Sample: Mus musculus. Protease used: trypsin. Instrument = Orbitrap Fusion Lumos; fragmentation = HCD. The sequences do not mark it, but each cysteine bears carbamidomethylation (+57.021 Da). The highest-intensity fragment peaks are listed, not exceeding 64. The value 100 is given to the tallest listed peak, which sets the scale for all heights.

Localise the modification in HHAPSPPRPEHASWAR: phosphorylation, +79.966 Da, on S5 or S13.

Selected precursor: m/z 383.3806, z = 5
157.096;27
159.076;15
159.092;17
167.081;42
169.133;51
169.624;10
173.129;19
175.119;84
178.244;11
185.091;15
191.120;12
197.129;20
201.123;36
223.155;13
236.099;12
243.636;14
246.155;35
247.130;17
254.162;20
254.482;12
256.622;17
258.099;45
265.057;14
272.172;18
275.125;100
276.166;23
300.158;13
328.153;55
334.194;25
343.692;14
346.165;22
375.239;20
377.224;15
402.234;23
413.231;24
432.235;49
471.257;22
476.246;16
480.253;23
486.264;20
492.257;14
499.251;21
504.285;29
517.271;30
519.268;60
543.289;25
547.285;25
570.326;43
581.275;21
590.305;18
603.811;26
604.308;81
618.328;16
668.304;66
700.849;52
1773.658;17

The ion evidence from y4+ at 519.268, y5+ at 590.305 and y10++ at 603.811 matches a modified S5 and not a modification on S13. S5 is the site: HHAPS(+79.97)PPRPEHASWAR.

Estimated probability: 99%
Fragment matches: 275.125 b2+ | 175.119 y1+ | 519.268 y4+ | 328.153 b3-H2O+ | 432.235 y3+ | 246.155 y2+ | 603.811 y10++ | 480.253 b9-H3PO4++ | 346.165 b3+ | 590.305 y5+ | 159.092 imm W | 256.622 b5-H3PO4++ | 247.130 a2+